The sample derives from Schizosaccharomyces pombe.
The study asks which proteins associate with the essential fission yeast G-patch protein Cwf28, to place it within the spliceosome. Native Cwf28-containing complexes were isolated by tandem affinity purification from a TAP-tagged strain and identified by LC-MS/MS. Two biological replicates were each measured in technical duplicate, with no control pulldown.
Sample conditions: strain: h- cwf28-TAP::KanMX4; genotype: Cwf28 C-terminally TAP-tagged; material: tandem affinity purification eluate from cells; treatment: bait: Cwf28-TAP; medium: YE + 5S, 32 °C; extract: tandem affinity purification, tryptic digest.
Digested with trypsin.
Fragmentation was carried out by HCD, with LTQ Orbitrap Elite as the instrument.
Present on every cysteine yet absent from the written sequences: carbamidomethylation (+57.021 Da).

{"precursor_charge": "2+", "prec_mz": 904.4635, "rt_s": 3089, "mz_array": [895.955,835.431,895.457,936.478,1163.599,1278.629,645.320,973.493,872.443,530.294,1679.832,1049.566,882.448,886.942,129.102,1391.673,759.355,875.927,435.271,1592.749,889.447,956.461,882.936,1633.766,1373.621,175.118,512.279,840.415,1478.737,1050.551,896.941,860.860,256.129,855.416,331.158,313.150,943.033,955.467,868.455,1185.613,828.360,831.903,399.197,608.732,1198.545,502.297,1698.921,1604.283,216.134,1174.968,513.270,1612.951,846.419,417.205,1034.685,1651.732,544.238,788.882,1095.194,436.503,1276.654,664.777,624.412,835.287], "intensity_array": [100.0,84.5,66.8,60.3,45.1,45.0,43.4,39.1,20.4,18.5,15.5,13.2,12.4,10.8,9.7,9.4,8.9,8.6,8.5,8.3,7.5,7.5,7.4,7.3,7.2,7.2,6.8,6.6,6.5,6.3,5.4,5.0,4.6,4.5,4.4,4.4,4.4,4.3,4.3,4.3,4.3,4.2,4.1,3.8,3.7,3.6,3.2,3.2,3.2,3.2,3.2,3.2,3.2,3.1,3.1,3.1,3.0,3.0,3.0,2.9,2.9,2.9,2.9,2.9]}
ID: KSNSIDNLTPSSELFR
Match probability: 99%
Modifications: none | Formula: C77H126N22O28 | Error: +0.7 ppm | Taxon: Schizosaccharomyces pombe | Measured neutral mass: 1806.912 Da | Stretches of unproven order: P10-E13, L14-F15
Assignments:
175.118 → y1
216.134 → b2
313.150 → b3-NH3
399.197 → b4-H2O
417.205 → b4
435.271 → y3
502.297 → a5
512.279 → b5-H2O
513.270 → b5-NH3
530.294 → b5
645.320 → b6
759.355 → b7
831.903 → y15-NH3 2+
835.431 → y7
840.415 → y15 2+
855.416 → b8-NH3
872.443 → b8
895.457 → precursor-H2O 2+
895.955 → precursor-NH3 2+
936.478 → y8
956.461 → b9-NH3
973.493 → b9
1049.566 → y9
1163.599 → y10
1278.629 → y11
1478.737 → y13
1679.832 → y15